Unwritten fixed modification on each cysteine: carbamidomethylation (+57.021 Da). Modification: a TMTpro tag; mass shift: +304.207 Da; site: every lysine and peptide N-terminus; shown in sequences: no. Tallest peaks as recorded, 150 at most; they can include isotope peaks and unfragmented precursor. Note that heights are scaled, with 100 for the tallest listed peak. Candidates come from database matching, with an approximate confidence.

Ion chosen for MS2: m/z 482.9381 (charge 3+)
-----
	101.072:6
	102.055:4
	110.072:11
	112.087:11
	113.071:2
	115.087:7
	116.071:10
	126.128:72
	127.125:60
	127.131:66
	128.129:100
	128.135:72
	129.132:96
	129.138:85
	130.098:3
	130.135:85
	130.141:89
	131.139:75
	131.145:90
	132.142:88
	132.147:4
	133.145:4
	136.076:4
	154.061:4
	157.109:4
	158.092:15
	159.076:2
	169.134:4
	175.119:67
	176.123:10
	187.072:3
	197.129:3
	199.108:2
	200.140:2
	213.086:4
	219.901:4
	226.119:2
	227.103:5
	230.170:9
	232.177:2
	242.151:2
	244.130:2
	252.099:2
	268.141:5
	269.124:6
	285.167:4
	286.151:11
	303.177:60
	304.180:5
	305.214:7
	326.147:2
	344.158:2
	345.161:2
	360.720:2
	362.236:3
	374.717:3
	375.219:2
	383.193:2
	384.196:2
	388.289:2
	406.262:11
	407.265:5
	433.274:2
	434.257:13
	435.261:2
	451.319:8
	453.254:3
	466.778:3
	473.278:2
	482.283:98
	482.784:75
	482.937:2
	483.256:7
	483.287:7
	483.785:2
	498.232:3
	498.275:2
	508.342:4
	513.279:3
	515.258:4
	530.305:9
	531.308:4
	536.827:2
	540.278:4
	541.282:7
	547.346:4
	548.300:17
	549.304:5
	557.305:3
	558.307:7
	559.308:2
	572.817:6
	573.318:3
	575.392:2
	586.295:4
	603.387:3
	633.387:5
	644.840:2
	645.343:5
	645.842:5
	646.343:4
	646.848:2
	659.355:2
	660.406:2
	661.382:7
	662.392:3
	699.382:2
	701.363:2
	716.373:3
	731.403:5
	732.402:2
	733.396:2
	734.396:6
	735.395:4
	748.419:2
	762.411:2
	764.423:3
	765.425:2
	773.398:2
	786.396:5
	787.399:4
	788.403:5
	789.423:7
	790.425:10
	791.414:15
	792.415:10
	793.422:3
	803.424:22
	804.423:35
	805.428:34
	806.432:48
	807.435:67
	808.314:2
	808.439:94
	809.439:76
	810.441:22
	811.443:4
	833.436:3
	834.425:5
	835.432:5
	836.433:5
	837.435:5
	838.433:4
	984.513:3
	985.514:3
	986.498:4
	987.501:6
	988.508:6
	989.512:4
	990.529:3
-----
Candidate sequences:
1. GRTEIAPDQR (confidence 0.99)
PTMs: only the fixed ones | Formula: C54[13C]7H104N18[15N]2O20 | Theoretical neutral mass: 1445.7911 Da | Matched intensity: 55% | Bonds covered: 6 of 9 | Order taken from the database: R2-E4, P7-D8
Annotated peaks:
  128.129 tag reporter
  129.132 tag reporter
  131.145 tag reporter
  130.141 tag reporter
  132.142 tag reporter
  129.138 tag reporter
  130.135 tag reporter
  131.139 tag reporter
  128.135 tag reporter
  126.128 tag reporter
  175.119 y1+
  127.131 tag reporter
  303.177 y2+
  127.125 tag reporter
  158.092 y1-NH3+
  112.087 R-NH3 immonium
  286.151 y2-NH3+
  176.123 y1+ isotope
  305.214 whole tag
  572.817 b8++
  101.072 Q immonium
  304.180 y2+ isotope
  731.403 b4-NH3+
  586.295 y5+
  102.055 E immonium
  515.258 y4+
  285.167 y2-H2O+
  132.147 tag reporter
  157.109 y1-H2O+
  133.145 tag reporter
  573.318 b8++ isotope
  374.717 b4++
  466.778 b6++
  498.232 y4-NH3+
  362.236 b1+
  732.402 b4-NH3+ isotope
  482.937 prec+++
  699.382 y6+
  375.219 b4++ isotope

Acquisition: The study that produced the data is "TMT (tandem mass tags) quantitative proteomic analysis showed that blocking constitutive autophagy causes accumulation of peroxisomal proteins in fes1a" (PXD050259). The sample is from Arabidopsis thaliana. Recorded for this sample: material: seedlings; medium: MS solid medium. The protease used was trypsin. Acquisition: HCD on Q Exactive HF.